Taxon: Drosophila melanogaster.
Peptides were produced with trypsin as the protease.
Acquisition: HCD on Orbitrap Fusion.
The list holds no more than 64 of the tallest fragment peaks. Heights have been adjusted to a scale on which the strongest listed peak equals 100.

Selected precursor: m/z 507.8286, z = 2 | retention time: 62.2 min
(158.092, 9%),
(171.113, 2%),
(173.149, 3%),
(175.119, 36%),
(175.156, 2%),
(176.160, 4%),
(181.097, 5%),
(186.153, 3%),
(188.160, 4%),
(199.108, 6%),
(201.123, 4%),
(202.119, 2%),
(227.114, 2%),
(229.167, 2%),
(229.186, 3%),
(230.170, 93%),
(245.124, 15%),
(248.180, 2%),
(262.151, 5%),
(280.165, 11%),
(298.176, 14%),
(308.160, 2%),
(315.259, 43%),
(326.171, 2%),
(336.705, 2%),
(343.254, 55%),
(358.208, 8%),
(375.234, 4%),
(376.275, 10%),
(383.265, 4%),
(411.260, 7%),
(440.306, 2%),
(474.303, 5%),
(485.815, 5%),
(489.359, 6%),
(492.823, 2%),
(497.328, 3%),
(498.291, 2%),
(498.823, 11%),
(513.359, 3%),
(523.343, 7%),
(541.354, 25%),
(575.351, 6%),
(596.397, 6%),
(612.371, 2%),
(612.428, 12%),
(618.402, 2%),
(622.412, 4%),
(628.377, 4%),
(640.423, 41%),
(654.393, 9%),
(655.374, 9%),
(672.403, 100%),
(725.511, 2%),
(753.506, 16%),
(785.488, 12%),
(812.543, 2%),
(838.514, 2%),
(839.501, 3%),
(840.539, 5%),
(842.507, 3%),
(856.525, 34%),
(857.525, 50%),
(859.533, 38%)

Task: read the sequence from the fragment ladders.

The precursor ion at m/z 507.8286 carries charge 2+, so its neutral mass is 1013.643 Da.

Start at 19.018 (water plus a proton) and follow the y series from the C-terminus:
y1 175.119: +156.101 = R
y2 262.151: +87.032 = S
y3 375.234: +113.083 = L/I
y4 474.303: +99.069 = V
y5 575.351: +101.048 = T
y6 672.403: +97.052 = P
Last y ion to whole peptide (MH+): 342.25 = L/I with the terminal +229.16

b ladder as read from the N-terminus, with a proton (1.007) as the base:
b1 343.254: +342.247 = L/I with the terminal +229.16
b2 440.306: +97.052 = P
b3 541.354: +101.048 = T
b4 640.423: +99.069 = V
b5 753.506: +113.083 = L/I
b6 840.539: +87.033 = S
End of the b ladder to MH+ - H2O: 156.10 = R

Calculated mass 1013.644 Da; matched peptide [TMT6plex]-LPTVLSR. The ladders do not distinguish L from I.

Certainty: secure
Fragment matches: 158.092 y1-NH3, 171.113 PT-CO internal, 175.119 y1, 181.097 PT-H2O internal, 199.108 PT internal, 201.123 TV internal, 230.170 cleaved tag, 245.124 y2-NH3, 262.151 y2, 280.165 PTV-H2O internal, 298.176 PTV internal, 315.259 a1, 336.705 y6^2, 343.254 b1, 358.208 y3-NH3, 375.234 y3, 411.260 PTVL internal, 440.306 b2, 474.303 y4, 498.291 PTVLS internal, 498.823 p-H2O^2, 513.359 a3, 523.343 b3-H2O, 541.354 b3, 575.351 y5, 612.428 a4, 622.412 b4-H2O, 640.423 b4, 654.393 y6-H2O, 655.374 y6-NH3, 672.403 y6, 725.511 a5, 753.506 b5, 812.543 a6, 840.539 b6